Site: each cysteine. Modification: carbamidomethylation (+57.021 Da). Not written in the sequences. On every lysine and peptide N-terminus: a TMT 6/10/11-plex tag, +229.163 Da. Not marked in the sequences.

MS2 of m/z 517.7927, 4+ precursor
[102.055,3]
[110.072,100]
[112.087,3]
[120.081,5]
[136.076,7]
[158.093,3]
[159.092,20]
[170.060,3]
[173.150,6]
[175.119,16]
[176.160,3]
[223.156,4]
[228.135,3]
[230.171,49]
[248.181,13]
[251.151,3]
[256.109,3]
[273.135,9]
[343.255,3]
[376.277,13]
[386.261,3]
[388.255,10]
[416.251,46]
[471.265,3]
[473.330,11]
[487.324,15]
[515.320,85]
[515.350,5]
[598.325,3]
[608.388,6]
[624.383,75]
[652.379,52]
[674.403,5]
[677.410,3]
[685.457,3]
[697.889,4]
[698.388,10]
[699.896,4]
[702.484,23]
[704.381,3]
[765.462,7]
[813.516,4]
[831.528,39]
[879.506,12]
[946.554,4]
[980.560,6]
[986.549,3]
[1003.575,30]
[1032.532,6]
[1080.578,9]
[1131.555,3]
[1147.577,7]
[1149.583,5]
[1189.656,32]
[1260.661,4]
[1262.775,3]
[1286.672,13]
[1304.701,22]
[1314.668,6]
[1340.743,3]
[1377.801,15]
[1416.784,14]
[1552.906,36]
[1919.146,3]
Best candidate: WVHLNWGDEGLKR (secure)
Modified residues: only the fixed ones
Calculated monoisotopic mass: 2067.1420 Da
Precursor mass error: -0.1 ppm
Species: Homo sapiens
Assigned peaks: 102.055 (E immonium) | 110.072 (H immonium) | 112.087 (R-NH3 immonium) | 158.093 (y1-NH3) | 159.092 (W immonium) | 175.119 (y1) | 223.156 (int. HL-CO) | 228.135 (int. LN) | 230.171 (cleaved tag) | 251.151 (int. HL) | 388.255 (a1) | 416.251 (b1) | 487.324 (a2) | 515.320 (b2) | 515.350 (y2-NH3) | 624.383 (a3) | 652.379 (b3) | 685.457 (y4-NH3) | 699.896 (y10-H2O++) | 702.484 (y4) | 765.462 (b4) | 813.516 (y5-H2O) | 831.528 (y5) | 879.506 (b5) | 946.554 (y6) | 986.549 (y7-NH3) | 1003.575 (y7) | 1189.656 (y8) | 1286.672 (y9-NH3) | 1416.784 (y10)

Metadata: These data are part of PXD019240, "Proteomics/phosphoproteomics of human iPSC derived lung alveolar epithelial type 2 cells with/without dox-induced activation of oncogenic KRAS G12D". The biological material was derived from Homo sapiens. The sample: strain: iPSC line with NKX2-1 GFP and SFTPC tdTomato reporters; material: iPSC-derived alveolar epithelial type 2 cells; genotype: doxycycline-inducible KRAS G12D in AAVS1; extract: whole proteome; tmt mix: doxycycline vs vehicle. Digestion was done with trypsin. Measured on Q Exactive HF-X. Processing: isotope clusters collapsed and converted to charge 1; other peaks left as measured.